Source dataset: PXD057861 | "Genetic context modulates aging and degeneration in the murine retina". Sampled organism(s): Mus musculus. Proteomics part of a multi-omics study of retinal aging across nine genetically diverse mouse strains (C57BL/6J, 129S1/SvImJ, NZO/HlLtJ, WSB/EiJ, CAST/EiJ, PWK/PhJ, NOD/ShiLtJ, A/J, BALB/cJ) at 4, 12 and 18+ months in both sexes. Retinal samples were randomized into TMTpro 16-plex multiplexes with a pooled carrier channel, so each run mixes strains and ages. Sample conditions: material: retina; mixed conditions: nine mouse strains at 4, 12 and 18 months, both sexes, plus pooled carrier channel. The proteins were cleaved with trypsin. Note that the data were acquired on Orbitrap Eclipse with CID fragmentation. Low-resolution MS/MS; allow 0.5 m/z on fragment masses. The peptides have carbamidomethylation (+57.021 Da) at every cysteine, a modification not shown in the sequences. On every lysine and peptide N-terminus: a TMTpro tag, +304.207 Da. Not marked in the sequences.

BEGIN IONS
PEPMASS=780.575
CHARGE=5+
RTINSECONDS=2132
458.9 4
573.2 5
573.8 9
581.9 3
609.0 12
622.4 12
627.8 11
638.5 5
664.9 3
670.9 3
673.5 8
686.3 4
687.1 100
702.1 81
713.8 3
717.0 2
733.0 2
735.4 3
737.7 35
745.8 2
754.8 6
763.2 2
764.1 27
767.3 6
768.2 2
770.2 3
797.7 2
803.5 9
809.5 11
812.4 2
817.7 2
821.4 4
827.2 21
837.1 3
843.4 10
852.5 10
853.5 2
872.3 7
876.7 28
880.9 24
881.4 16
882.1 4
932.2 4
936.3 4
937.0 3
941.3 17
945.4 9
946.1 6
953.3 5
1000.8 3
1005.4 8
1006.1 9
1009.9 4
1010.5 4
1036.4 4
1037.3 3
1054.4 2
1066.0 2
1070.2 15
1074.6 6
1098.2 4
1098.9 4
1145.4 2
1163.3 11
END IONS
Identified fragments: 821.4 = y7+; 1145.4 = y10+ +PQV; 609.0 = y11++ +A; 673.5 = y12++ +E; 702.1 = y13++ +G; 737.7 = y14++ +A; 852.5 = y16++ +ET; 880.9 = y17++ +G; 945.4 = y18++ +E; 1074.6 = y20++ +EE; 622.4 = b8++; 687.1 = b9++ +E; 764.1 = b11++ +PG; 876.7 = b13++ +PQ; 941.3 = b14++ +E; 1070.2 = b16++ +EE; 1163.3 = b18++ +GE; 803.5 = y7-H2O+ or b12-H2O++; 843.4 = y24+++ or y16-H2O++
Plausible peptides:
#1 QTPERPTEEPGPQEEEGETAGEAPQVHHAATER | 99%
Molecular formula: C156[13C]7H253N47[15N]2O62; Monoisotopic mass: 3897.8326 Da; Matched intensity: 66%; Source protein: Spectrin beta chain, erythrocytic (Sptb, P15508); Location: 2071-2103; Species: Mus musculus; Precursor neutral mass: 3897.839 Da; Order not shown by the fragments: Q1-E8, P10-G11, P12-Q13, P24-V26, H27-R33